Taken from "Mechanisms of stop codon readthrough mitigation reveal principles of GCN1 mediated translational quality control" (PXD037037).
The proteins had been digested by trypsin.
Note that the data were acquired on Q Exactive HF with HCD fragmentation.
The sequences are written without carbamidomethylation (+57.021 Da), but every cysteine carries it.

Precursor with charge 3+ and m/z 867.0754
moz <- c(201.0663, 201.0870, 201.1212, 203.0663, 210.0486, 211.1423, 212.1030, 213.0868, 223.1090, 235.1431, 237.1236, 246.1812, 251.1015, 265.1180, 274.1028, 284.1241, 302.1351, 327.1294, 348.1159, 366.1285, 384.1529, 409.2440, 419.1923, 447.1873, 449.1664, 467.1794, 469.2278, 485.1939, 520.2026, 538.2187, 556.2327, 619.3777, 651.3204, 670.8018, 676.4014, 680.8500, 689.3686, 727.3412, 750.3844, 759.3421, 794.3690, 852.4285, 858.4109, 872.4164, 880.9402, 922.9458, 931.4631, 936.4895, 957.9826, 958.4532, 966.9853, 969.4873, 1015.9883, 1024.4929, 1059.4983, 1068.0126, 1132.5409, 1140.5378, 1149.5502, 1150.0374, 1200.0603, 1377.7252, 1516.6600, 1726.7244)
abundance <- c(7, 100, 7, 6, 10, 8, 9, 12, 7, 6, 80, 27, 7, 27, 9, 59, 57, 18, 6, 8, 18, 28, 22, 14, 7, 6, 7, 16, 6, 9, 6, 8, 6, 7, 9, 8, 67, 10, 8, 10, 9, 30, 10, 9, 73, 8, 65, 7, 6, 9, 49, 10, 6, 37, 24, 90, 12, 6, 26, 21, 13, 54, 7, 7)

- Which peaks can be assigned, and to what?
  [(246.18, "y2"), (409.24, "y3"), (619.38, "y5"), (676.40, "y6"), (1377.73, "y12"), (689.37, "y12 2+"), (852.43, "y15 2+"), (880.94, "y16 2+"), (931.46, "y17 2+"), (966.99, "y18 2+"), (1024.49, "y19 2+"), (1068.01, "y20 2+"), (1149.55, "y21 2+"), (1200.06, "y22 2+"), (201.09, "b2"), (302.14, "b3"), (680.85, "y12-NH3 2+"), (872.42, "y16-NH3 2+"), (922.95, "y17-NH3 2+"), (957.98, "y18-H2O 2+"), (1015.99, "y19-NH3 2+"), (1059.50, "y20-NH3 2+"), (1140.54, "y21-H2O 2+"), (284.12, "b3-H2O"), (447.19, "b4-H2O"), (203.07, "int SD"), (211.14, "int PL"), (212.10, "int PN"), (213.09, "int DP"), (223.11, "int YS-CO"), (237.12, "int TY-CO"), (251.10, "int YS"), (265.12, "int TY"), (274.10, "int SDA"), (327.13, "int PND"), (348.12, "int YSD-H2O"), (366.13, "int YSD"), (384.15, "int GPND"), (467.18, "int TYSD")]

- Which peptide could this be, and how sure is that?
  AETYSDATGPNDPYRGNNGPLYVK [confident, 99%]

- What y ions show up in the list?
  y2, y3, y5, y6, y12, y15, y16, y17, y18, y19, y20, y21 and y22.